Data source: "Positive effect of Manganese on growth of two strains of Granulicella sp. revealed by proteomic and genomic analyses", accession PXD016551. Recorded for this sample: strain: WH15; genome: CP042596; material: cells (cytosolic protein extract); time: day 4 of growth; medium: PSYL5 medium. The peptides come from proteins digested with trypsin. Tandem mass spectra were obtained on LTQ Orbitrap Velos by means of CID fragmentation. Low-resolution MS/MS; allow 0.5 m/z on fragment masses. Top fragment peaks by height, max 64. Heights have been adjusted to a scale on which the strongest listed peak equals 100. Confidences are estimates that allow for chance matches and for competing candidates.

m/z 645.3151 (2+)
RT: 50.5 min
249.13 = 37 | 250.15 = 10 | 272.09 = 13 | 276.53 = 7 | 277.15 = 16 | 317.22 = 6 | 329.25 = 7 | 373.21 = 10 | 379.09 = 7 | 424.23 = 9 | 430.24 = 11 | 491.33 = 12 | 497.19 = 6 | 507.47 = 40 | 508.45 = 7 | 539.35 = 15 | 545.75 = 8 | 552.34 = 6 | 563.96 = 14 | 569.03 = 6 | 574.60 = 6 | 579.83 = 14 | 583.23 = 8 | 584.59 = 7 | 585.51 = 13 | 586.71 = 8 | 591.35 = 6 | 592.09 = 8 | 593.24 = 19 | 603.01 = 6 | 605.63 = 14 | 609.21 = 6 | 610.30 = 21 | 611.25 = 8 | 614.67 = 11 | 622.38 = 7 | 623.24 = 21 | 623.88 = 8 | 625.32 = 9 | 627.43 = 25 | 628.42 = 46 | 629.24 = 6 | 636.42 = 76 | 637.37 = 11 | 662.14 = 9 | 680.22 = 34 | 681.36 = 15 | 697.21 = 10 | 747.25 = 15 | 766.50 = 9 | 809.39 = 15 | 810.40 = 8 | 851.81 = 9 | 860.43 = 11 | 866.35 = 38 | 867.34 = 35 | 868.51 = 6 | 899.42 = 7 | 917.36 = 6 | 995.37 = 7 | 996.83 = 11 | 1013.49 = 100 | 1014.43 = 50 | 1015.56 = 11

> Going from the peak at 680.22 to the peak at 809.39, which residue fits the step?
Gap 129.17: glutamate (E), residue mass 129.04.

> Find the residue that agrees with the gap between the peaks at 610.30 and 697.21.
The spacing comes out at 86.91. That corresponds to serine (S), residue mass 87.03.

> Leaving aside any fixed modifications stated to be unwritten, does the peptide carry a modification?
The answer is no.

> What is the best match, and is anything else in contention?
1. YLFGESYGTPR (prob. 99%)

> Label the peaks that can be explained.
y2 272.09
y3 373.21
y4 430.24
y5 593.24
y6 680.22
y7 809.39
y8 866.35
y9 1013.49
y9^2 507.47
y10^2 563.96
b2 277.15
b3 424.23
b5 610.30
b6 697.21
b7 860.43
b8 917.36
y9-18 995.37
b8-18 899.42
a2 249.13
p-18^2 636.42
b5 M+1 611.25
y6 M+1 681.36
y7 M+1 810.40
y9 M+1 1014.43